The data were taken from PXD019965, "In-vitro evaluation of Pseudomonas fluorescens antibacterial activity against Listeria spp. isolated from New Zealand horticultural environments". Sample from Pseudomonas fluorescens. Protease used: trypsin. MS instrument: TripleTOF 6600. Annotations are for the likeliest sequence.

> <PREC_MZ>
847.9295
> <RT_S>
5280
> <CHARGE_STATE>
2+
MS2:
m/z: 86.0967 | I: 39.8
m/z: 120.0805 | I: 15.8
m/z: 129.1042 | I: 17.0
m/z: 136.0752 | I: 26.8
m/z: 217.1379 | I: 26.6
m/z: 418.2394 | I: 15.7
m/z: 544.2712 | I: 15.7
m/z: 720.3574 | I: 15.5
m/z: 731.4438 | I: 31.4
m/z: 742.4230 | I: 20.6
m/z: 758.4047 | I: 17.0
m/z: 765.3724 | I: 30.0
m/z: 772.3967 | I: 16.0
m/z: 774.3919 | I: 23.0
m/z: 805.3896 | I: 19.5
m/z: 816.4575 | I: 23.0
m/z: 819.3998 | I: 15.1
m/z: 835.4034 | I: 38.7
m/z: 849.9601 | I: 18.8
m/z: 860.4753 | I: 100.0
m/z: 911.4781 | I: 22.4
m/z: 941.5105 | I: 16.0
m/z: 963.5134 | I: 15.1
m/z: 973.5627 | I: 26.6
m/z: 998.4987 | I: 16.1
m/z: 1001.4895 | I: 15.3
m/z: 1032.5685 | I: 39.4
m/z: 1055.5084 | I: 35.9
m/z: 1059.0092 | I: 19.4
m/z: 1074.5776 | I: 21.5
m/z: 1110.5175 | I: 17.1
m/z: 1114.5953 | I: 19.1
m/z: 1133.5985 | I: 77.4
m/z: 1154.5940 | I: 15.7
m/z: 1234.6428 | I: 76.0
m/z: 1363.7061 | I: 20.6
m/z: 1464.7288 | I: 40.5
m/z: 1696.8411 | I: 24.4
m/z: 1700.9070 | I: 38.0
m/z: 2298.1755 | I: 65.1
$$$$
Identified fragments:
  418.2394 y4+
  731.4438 y7+
  860.4753 y8+
  973.5627 y9+
  1133.5985 y10+
  1234.6428 y11+
  1363.7061 y12+
  1464.7288 y13+
  86.0967 imm. L/I
Top hit: VMTETC[Carbamidomethyl]IESIIATAR - secure, 99%
Formula: C70H123N19O25S2 | Monoisotopic mass: 1693.8379 Da | Intensity explained: 37% | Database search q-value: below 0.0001 | Protein match: DNA repair protein RadA (radA, A0A5E6MX26) | Location: 149-163 | Taxon: Pseudomonas fluorescens | Residues whose order the peaks leave open: V1-M2, S9-I11, A12-R15